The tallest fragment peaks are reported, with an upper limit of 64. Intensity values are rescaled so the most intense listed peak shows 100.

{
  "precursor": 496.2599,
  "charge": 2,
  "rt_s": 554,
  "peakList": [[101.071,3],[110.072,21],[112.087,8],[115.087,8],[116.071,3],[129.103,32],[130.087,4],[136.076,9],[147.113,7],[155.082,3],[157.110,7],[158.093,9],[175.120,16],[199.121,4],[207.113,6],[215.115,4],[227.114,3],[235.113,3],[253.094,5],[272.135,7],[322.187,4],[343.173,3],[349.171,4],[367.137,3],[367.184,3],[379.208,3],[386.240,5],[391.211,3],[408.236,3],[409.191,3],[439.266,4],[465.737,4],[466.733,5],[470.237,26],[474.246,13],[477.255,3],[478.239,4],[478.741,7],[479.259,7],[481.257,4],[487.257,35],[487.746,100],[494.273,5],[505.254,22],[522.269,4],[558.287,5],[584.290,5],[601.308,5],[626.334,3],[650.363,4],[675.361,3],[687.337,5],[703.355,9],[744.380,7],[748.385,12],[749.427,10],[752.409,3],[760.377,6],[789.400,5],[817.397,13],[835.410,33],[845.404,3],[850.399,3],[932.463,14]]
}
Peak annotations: y1 +R at 175.12 | y6 at 601.31 | y8 +SF at 835.41 | b3 +RSF at 391.21 | b4 +N at 505.25 | b6 +PT at 703.36 | b7 +G at 760.38 | b8 +G at 817.40 | y1-H2O at 157.11 | y1-NH3 at 158.09 | y2-NH3 at 215.12 | y3-NH3 at 272.14 | y5-NH3 at 470.24 | b2-NH3 at 227.11 | b5-H2O at 584.29 | b6-H2O 2+ at 343.17 | a4 at 477.26 | a6 at 675.36 | a8 at 789.40 | prec-NH3 2+ at 487.75 | imm. R-NH3 at 112.09
Plausible peptides:
- RSFNPTGGR	99%
Precursor error: +5.8 ppm | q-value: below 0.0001 | Order not fixed by the main ion series: S2-F3, P5-T6
Another precursor seems to contribute: AAYEGDPAAK [z=2] - y1 at 147.11 | y4 at 386.24 | y6 at 558.29 | y7 at 687.34 | y8 at 850.40

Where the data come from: The study's record names Nitratidesulfovibrio vulgaris str. Hildenborough and Methanococcus maripaludis S2. The sample: material: whole cells; medium: CCMA medium, anaerobic, 37 °C; time: stationary phase. Digestion was done with trypsin. Instrument and fragmentation method: Orbitrap Exploris 480, HCD.